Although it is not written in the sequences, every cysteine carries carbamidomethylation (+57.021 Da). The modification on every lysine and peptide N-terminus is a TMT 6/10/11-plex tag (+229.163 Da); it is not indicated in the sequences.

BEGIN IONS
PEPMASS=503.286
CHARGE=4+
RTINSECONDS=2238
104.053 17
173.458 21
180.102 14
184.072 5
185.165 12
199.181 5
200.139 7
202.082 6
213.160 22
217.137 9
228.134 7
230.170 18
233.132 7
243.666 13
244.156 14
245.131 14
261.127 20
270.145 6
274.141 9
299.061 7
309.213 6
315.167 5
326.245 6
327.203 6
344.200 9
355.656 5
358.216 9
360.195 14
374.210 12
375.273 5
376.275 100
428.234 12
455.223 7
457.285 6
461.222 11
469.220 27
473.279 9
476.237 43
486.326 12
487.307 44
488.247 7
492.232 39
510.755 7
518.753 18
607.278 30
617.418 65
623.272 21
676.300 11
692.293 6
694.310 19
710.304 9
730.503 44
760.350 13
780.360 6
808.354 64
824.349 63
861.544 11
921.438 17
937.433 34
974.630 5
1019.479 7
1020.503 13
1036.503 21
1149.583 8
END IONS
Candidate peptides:
- M[Oxidation]DMSNIVLMLIQK, probability 0.55
- MDM[Oxidation]SNIVLMLIQK, probability 0.45
The doubt is over which residue is modified.
From protein: A-kinase anchor protein 4 (AKAP4, Q5JQC9) | Location: 624-636 | Organism: Homo sapiens | Observed mass: 2009.115 Da
Annotated peaks under the best match: 376.275 y1, 617.418 y3, 309.213 y3++, 730.503 y4, 861.544 y5, 974.630 y6, 492.232 b2, 623.272 b3, 710.304 b4, 824.349 b5, 937.433 b6, 1036.503 b7, 1149.583 b8, 486.326 y2-H2O, 487.307 y2-NH3, 244.156 y2-NH3++, 428.234 b2-CH4SO, 692.293 b4-H2O, 760.350 b5-CH4SO, 1019.479 b7-NH3, 184.072 internal SN-H2O, 185.165 internal IV-CO, 200.139 internal NI-CO, 202.082 internal SN, 213.160 internal IV, 217.137 internal LM-CO, 228.134 internal NI, 245.131 internal LM, 315.167 internal SNI, 326.245 internal IVL, 327.203 internal NIV, 344.200 internal VLM, 358.216 internal LML, 457.285 internal IVLM, 104.053 imm(M), 230.170 tag ion

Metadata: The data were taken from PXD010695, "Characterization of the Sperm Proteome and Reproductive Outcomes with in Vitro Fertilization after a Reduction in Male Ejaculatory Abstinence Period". Taxon: Homo sapiens. The proteins had been digested by trypsin. For these measurements the instrument was Orbitrap Fusion and fragmentation was done by HCD.